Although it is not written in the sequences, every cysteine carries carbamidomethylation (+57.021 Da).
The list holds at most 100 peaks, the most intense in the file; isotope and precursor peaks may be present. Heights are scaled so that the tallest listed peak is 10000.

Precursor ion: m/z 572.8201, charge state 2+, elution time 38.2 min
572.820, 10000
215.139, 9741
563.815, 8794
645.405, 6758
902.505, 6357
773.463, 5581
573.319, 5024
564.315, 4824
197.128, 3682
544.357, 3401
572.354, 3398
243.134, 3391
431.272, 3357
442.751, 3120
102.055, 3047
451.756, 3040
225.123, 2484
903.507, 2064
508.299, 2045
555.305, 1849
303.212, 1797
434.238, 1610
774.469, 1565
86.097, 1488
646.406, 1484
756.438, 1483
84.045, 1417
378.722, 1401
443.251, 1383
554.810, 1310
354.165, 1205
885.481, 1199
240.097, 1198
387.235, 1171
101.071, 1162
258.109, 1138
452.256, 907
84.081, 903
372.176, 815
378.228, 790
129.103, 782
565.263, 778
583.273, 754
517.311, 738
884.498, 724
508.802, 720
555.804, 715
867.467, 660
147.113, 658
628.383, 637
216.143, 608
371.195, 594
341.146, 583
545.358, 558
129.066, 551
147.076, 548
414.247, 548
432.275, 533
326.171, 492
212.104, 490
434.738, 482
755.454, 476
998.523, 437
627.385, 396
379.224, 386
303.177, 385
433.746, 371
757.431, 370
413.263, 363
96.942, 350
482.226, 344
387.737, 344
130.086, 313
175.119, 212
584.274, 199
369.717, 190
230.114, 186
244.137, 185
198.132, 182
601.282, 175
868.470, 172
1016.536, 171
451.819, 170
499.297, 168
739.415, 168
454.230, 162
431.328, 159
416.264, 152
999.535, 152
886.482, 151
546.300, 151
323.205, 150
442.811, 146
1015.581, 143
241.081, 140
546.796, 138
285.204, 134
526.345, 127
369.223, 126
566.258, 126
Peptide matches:
1. ELEQTIQRK - confident, 99%
Precursor error: +0.8 ppm | Order taken from the database: none
Matched peaks:
E-H2O immonium 84.045
K-NH3 immonium 84.081
L/I immonium 86.097
Q immonium 101.071
a1 102.055
y1-H2O 129.103
y1-NH3 130.086
y1 147.113
int QT-H2O 212.104
a2 215.139
a2 13C 216.143
b2-H2O 225.123
int QT 230.114
int EQ-H2O 240.097
b2 243.134
b2 13C 244.137
int EQ 258.109
y2-H2O 285.204
y2 303.212
y5²⁺ 323.205
b3-H2O 354.165
int LEQ 371.195
b3 372.176
y6-H2O²⁺ 378.228
y6-NH3²⁺ 378.722
y6-NH3²⁺ 13C 379.224
y6²⁺ 387.235
y6²⁺ 13C 387.737
y3-H2O 413.263
y3-NH3 414.247
y3 431.272
y3 13C 432.275
y7-H2O²⁺ 442.751
y7-H2O²⁺ 13C 443.251
y7²⁺ 451.756
y7²⁺ 13C 452.256
b4-H2O 482.226
y8-H2O²⁺ 499.297
y8²⁺ 508.299
y8²⁺ 13C 508.802
y4-H2O 526.345
y4 544.357
y4 13C 545.358
precursor-H2O²⁺ 563.815
precursor-H2O²⁺ 13C 564.315
precursor²⁺ 572.820
precursor²⁺ 13C 573.319
b5-H2O 583.273
b5-H2O 13C 584.274
b5 601.282
y5-NH3 628.383
y5 645.405
y5 13C 646.406
y6-H2O 755.454
y6-NH3 756.438
y6 773.463
y6 13C 774.469
y7-H2O 884.498
y7-NH3 885.481
y7-NH3 13C 886.482
y7 902.505
y7 13C 903.507
b8 998.523
b8 13C 999.535
y8 1015.581

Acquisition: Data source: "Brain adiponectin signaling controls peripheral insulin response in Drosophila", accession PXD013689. Species of origin: Drosophila melanogaster. Anti-Myc µMACS immunoprecipitation from whole larval lysate, SDS elution, trypsin digestion, nanoLC-MS/MS on EASY-nLC 1000 with Q Exactive Plus; Mascot/Proline identification, spectral-count quantification with an edgeR negative-binomial test. The digesting enzyme was trypsin.